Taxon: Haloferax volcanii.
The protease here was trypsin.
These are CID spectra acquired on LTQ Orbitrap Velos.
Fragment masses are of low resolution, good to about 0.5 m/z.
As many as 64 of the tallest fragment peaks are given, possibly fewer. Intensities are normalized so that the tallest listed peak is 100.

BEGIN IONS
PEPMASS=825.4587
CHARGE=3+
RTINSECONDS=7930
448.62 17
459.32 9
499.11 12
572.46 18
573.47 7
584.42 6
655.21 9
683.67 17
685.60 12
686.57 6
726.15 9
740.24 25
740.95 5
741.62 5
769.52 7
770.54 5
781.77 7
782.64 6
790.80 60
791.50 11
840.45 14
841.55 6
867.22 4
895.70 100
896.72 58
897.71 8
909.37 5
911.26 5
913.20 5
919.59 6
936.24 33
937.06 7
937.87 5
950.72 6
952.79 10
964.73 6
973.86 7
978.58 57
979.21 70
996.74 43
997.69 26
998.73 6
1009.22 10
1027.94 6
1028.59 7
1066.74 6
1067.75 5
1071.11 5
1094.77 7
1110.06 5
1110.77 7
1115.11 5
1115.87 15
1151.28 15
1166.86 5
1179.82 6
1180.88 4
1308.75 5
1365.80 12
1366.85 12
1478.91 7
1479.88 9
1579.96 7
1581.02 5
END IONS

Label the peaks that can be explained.
y4 at 459.32, y5 at 572.46, y6 at 685.60, y8 at 895.70, y8 2+ at 448.62, y9 at 996.74, y9 2+ at 499.11, y11 at 1166.86, b7 at 584.42, b10 at 840.45, b12 at 1066.74, b13 at 1179.82, b14 at 1308.75, b14 2+ at 655.21, b15 at 1365.80, b15 2+ at 683.67, b16 at 1478.91, b16 2+ at 740.24, b17 at 1579.96, b17 2+ at 790.80, b23 2+ at 1115.11, b11-H2O at 919.59, y5 iso1 at 573.47, y6 iso1 at 686.57, b10 iso1 at 841.55, y8 iso1 at 896.72, y9 iso1 at 997.69, b12 iso1 at 1067.75, b13 iso1 at 1180.88, b15 iso1 at 1366.85, b17 iso1 at 1581.02

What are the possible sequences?
ALDGGGLANAPEIEGITPLLINVAR (prob. 99%)